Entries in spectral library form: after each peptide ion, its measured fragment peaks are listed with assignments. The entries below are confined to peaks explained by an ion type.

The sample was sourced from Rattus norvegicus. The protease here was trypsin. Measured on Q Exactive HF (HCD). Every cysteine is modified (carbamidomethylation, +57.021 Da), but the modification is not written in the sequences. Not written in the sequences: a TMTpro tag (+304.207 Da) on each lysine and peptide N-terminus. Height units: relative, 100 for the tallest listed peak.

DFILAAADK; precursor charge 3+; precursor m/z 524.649
120.081	18	immonium F
143.082	10	internal AA
157.134	3	internal LA-CO
185.129	5	internal LA
305.215	13	whole tag
420.242	35	b1
451.320	31	y1
539.316	11	a2
566.347	28	y2
567.310	77	b2
637.385	15	y3
652.400	17	a3
680.394	100	b3
708.422	6	y4
765.485	2	a4
779.459	3	y5
793.479	22	b4
864.516	4	b5
Conf.: 99%

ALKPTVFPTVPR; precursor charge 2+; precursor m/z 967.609
175.119	33	y1
255.145	53	y2-NH3
272.172	59	y2
305.215	80	whole tag
348.257	29	a1
371.240	12	y3
376.252	81	b1
489.336	41	b2
569.341	46	y5
609.907	25	b6²⁺
683.442	40	b7²⁺
716.411	21	y6
893.645	12	a3
921.638	49	b3
1013.579	100	y9
1445.883	15	y10
1558.966	17	y11
Conf.: 99%

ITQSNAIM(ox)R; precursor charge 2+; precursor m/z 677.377
158.093	12	y1-NH3
175.119	51	y1
258.156	9	y2-CH4SO
273.119	10	internal SNA
305.214	26	whole tag
390.303	25	a1
418.298	55	b1
442.277	10	y4-CH4SO
519.346	18	b2
643.353	12	y6-CH4SO
645.378	100	p-CH4SO²⁺
647.405	20	b3
734.437	12	b4
771.411	10	y7-CH4SO
820.485	9	a5
848.480	23	b5
872.458	38	y8-CH4SO
919.517	38	b6
1004.606	15	a7
1032.600	8	b7
Conf.: 99%

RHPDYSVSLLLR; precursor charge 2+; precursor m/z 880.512
158.093	18	y1-NH3
175.119	100	y1
271.177	10	y2-NH3
288.203	10	y2
305.215	19	whole tag
461.316	57	b1
570.380	15	a2
580.313	12	b7²⁺
580.815	13	b7²⁺ isotope
581.349	15	b2-NH3
614.824	23	b8-H2O²⁺
615.326	34	b8-H2O²⁺ isotope
623.830	24	b8²⁺
810.455	45	b4
950.568	43	y8
1162.649	20	y10
1299.708	12	y11
Conf.: 99%